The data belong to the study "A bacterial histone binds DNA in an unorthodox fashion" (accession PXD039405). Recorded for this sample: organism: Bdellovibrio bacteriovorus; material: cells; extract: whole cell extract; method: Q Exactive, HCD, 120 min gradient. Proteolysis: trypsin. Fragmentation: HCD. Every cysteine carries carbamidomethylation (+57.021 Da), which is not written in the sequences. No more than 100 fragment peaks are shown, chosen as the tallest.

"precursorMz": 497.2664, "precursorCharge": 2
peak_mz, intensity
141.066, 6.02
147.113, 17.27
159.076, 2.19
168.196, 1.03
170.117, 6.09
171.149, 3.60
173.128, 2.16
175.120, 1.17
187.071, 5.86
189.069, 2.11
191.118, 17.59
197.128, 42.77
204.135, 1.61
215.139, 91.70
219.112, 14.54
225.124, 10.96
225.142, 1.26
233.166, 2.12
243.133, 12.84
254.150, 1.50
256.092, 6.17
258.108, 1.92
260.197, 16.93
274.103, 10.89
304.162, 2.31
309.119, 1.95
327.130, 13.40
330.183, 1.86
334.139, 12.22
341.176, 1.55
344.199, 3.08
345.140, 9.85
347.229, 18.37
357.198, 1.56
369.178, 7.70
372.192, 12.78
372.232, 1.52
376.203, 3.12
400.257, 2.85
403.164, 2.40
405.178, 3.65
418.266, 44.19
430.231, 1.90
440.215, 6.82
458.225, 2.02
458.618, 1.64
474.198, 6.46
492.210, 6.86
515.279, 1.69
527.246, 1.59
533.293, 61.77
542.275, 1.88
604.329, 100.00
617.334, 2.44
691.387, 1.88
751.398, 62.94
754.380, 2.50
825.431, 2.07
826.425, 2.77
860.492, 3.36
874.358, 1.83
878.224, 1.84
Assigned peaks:
| m/z | ion |
|---|---|
| 147.113 | y1 +K |
| 260.197 | y2 +I |
| 347.229 | y3 +S |
| 418.266 | y4 +A |
| 533.293 | y5 +D |
| 604.329 | y6 +A |
| 751.398 | y7 +F |
| 376.203 | y7(2+) |
| 243.133 | b2 +EL |
| 400.257 | y4-H2O |
| 515.279 | y5-H2O |
| 225.124 | b2-H2O |
| 372.192 | b3-H2O |
| 215.139 | a2 |
| 141.066 | int AS-H2O |
| 159.076 | int AS |
| 187.071 | int AD |
| 191.118 | int FA-CO |
| 219.112 | int FA |
| 256.092 | int DAS-H2O |
| 258.108 | int ADA |
| 274.103 | int DAS |
| 334.139 | int FAD |
| 345.140 | int ADAS |
| 405.178 | int FADA |
Best match: ELFADASIK
Estimated confidence: firm
Other candidates: nothing close
Calculated mass: 992.5179 Da
Bond coverage: 7 of 8
Observed mass: 992.518 Da
Order not fixed by the main ion series: E1-L2